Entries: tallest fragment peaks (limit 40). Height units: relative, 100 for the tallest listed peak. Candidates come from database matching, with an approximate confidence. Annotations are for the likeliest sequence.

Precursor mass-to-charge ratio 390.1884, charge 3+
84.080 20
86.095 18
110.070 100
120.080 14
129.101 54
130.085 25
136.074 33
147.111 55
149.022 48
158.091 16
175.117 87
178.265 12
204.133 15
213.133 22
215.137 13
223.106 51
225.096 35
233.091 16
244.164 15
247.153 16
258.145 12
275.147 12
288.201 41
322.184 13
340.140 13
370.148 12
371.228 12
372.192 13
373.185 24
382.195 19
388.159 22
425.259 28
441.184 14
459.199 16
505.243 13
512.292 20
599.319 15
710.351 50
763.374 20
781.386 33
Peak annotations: imm. L/I at 86.095 | imm. H at 110.070 | imm. Y at 136.074 | y1-NH3 at 158.091 | y1 at 175.117 | y3++ at 213.133 | b2 at 225.096 | y2 at 288.201 | b3-H2O at 370.148 | y7-H2O++ at 382.195 | b3 at 388.159 | y3 at 425.259 | b4 at 459.199 | y4 at 512.292 | y5 at 599.319 | y6 at 710.351 | y7-H2O at 763.374 | y7 at 781.386
Sequences that fit: {"HSYAQ(-nh3)SSHIR": 0.90}
Modified residues: ammonia loss on Q5; Elemental formula: C50H73N17O16; Calculated mass: 1167.5421 Da; Share of listed intensity explained: 55%; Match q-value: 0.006; Observed mass: 1167.543 Da

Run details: Recorded for this sample: organism: Saccharomyces cerevisiae. Proteins were cut into peptides with trypsin. The experiment used HCD for fragmentation.